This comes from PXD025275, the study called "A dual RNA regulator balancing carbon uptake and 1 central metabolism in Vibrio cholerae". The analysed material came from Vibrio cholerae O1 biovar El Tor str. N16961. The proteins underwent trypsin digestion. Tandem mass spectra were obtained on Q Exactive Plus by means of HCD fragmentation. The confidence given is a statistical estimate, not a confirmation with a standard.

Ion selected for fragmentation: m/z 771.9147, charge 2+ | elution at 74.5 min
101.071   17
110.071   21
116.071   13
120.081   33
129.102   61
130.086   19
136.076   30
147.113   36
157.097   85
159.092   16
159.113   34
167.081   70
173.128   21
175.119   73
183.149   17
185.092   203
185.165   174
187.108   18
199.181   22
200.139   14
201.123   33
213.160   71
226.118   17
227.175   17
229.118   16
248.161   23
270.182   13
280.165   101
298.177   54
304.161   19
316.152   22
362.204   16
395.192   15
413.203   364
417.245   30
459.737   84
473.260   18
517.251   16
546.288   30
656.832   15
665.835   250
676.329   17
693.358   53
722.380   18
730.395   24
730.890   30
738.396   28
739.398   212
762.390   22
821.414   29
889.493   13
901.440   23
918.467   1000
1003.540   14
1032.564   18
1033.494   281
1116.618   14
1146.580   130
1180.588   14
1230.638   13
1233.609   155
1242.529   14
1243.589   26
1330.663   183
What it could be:
* VLPSIDPQFEIER 0.99
Modified residues: none
Mass error: +3.8 ppm
Backbone bonds with an ion: 12 of 12
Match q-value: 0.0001
Source protein: NH(3)-dependent NAD(+) synthetase (nadE, Q9KMW1)
Protein's organism: Vibrio cholerae
Neutral mass: 1541.815 Da
Order not fixed by the main ion series: none
Annotated peaks:
y(1) +R 175.119
y(2) +E 304.161
y(3) +I 417.245
y(4) +E 546.288
y(5) +F 693.358
y(6) +Q 821.414
y(7) +P 918.467
y(7)++ 459.737
y(8) +D 1033.494
y(8)++ 517.251
y(9) +I 1146.580
y(10) +S 1233.609
y(11) +P 1330.663
y(11)++ 665.835
y(12)++ +L 722.380
b(2) +VL 213.160
y(5)-NH3 676.329
y(7)-NH3 901.440
y(11)-H2O++ 656.832
a(2) 185.165
internal PS-CO 157.097
internal PS-H2O 167.081
internal SI-CO 173.128
internal PS 185.092
internal SI 201.123
internal PQ 226.118
internal ID 229.118
internal LPS-H2O 280.165
internal LPS 298.177
internal SID 316.152
internal PSID 413.203
imm Q 101.071
imm F 120.081